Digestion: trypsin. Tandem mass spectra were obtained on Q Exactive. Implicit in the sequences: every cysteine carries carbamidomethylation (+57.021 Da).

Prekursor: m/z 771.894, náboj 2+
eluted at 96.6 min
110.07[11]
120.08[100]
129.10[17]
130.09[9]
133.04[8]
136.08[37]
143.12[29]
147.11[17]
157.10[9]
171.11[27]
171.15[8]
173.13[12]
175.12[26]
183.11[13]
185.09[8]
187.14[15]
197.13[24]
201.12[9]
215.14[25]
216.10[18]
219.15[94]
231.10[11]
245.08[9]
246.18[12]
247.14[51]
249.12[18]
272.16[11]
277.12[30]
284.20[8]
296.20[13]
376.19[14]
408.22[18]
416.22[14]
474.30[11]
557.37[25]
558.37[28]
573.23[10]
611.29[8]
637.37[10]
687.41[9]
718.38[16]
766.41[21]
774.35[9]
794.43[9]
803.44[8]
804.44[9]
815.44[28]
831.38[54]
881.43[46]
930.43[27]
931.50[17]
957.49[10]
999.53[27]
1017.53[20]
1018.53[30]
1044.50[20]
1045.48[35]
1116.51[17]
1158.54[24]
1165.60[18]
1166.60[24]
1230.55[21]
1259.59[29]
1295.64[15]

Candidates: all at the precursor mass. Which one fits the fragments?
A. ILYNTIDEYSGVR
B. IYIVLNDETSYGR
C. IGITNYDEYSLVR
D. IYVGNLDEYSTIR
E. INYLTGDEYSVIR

Answer: C
A count of matched b and y ions gives 1 for A, 1 for B, 10 for C, 1 for D and 5 for E.

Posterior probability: 0.99
Peak labels: 136.08 immonium Y, 143.12 a2, 171.11 b2, 175.12 y1, 272.16 internal GIT, 284.20 b3, 474.30 y4, 637.37 y5, 766.41 y6, 881.43 y7, 1044.50 y8, 1158.54 y9, 1259.59 y10